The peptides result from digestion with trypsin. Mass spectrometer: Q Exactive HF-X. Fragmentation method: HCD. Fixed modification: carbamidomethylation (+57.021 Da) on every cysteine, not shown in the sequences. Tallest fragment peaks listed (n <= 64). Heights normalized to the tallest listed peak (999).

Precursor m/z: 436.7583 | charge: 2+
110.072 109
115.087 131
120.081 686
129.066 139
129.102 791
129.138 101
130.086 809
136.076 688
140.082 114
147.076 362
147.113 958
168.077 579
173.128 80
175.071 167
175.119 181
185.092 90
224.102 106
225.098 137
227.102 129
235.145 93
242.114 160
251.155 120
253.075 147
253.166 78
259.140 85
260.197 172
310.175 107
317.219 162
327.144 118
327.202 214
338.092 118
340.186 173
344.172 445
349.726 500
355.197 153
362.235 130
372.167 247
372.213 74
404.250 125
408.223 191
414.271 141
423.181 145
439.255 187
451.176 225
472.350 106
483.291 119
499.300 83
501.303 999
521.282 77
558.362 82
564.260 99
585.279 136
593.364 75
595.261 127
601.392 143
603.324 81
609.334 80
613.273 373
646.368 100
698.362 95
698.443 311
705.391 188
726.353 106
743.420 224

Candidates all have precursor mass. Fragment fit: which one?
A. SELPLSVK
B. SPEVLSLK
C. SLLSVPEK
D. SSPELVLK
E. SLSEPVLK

Answer: D

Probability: 99%
Labelled peaks:
mz,ion
129.10,y(1)-H2O
130.09,y(1)-NH3
147.08,a(2)
147.11,y(1)
175.07,b(2)
260.20,y(2)
340.19,internal PEL
349.73,y(6)^2
439.26,internal PELV
472.35,y(4)
601.39,y(5)
698.44,y(6)